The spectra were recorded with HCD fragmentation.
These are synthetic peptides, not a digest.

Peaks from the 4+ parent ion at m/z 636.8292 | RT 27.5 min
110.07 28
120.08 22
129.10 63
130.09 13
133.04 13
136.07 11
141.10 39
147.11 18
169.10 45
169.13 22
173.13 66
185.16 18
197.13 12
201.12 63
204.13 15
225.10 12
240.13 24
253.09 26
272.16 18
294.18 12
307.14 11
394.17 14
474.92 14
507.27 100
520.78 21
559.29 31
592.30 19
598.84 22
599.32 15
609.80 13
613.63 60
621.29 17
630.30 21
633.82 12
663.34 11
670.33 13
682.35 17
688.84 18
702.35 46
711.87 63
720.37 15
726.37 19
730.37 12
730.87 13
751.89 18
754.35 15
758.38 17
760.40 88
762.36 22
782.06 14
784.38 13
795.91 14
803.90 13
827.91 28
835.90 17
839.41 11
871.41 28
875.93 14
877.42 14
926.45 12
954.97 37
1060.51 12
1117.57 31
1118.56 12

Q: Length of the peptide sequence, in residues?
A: Length: 25 residues.

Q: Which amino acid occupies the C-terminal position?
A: It is arginine (R).

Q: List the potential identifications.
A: SLAPAPVGTC(cam)APPEGVPAC(cam)GRRPAR
P(correct): 99%
Other contenders: none

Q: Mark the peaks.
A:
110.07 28 unassigned
120.08 22 unassigned
129.10 63 unassigned
130.09 13 unassigned
133.04 13 C(cam) immonium
136.07 11 unassigned
141.10 39 int. AP-CO
147.11 18 unassigned
169.10 45 int. AP
169.13 22 int. PV-CO
173.13 66 a2
185.16 18 unassigned
197.13 12 int. PV
201.12 63 b2
204.13 15 unassigned
225.10 12 unassigned
240.13 24 int. APA
253.09 26 unassigned
272.16 18 b3
294.18 12 unassigned
307.14 11 unassigned
394.17 14 unassigned
474.92 14 y13³⁺
507.27 100 y14³⁺
520.78 21 y9²⁺
559.29 31 unassigned
592.30 19 unassigned
598.84 22 y11²⁺
599.32 15 unassigned
609.80 13 unassigned
613.63 60 unassigned
621.29 17 unassigned
630.30 21 unassigned
633.82 12 unassigned
663.34 11 y12²⁺
670.33 13 unassigned
682.35 17 unassigned
688.84 18 unassigned
702.35 46 y20³⁺
711.87 63 y13²⁺
720.37 15 unassigned
726.37 19 unassigned
730.37 12 unassigned
730.87 13 unassigned
751.89 18 y14-NH3²⁺
754.35 15 unassigned
758.38 17 y22³⁺
760.40 88 y14²⁺
762.36 22 unassigned
782.06 14 y23³⁺
784.38 13 unassigned
795.91 14 y15²⁺
803.90 13 unassigned
827.91 28 unassigned
835.90 17 unassigned
839.41 11 unassigned
871.41 28 unassigned
875.93 14 y16²⁺
877.42 14 unassigned
926.45 12 y17²⁺
954.97 37 y18²⁺
1060.51 12 unassigned
1117.57 31 unassigned
1118.56 12 unassigned

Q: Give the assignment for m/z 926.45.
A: m/z 926.45 is y17²⁺: the last 17 residues (TCAPPEGVPACGRRPAR), charge 2+.